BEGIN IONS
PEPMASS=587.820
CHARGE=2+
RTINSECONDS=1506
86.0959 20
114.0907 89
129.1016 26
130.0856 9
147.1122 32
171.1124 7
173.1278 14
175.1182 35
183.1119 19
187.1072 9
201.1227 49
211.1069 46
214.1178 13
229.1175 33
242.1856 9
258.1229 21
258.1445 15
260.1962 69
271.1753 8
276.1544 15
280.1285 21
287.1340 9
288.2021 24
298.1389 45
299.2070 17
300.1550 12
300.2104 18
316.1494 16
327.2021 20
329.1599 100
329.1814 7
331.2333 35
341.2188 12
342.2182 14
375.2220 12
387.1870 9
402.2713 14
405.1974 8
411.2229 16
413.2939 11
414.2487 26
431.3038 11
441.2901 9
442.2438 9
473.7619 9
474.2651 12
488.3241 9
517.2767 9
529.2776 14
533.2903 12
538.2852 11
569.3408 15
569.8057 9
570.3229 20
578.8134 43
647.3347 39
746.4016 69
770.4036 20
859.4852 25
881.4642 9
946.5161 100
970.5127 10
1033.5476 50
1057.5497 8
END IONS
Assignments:
147.1122	y1
276.1544	y2
405.1974	y3
533.2903	y4
647.3347	y5
746.4016	y6
859.4852	y7
946.5161	y8
473.7619	y8²⁺
1033.5476	y9
517.2767	y9²⁺
229.1175	b2
316.1494	b3
129.1016	y1-H2O
130.0856	y1-NH3
258.1445	y2-H2O
387.1870	y3-H2O
211.1069	b2-H2O
298.1389	b3-H2O
411.2229	b4-H2O
881.4642	b8-H2O
114.0907	a1
201.1227	a2
578.8134	precursor-H2O²⁺
214.1178	internal-VN
327.2021	internal-IVN
86.0959	immonium L/I
Suggested sequence: [Acetyl]-VSSIVNKEEK
Est. probability: 0.90
Other candidates: none found
Monoisotopic mass: 1173.6241 Da
Intensity explained: 55%
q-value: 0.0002
Observed mass: 1173.625 Da
Stretches of unproven order: none

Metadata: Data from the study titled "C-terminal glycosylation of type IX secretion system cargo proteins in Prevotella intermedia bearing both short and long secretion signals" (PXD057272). Source organism: Prevotella intermedia ATCC 25611 = DSM 20706. Conditions of this sample: strain: ATCC 25611; medium: brain-heart infusion and tryptic soy broth with hemin, vitamin K and cysteine; time: 24 h growth. The proteins underwent trypsin digestion. The instrument was Orbitrap Fusion Lumos.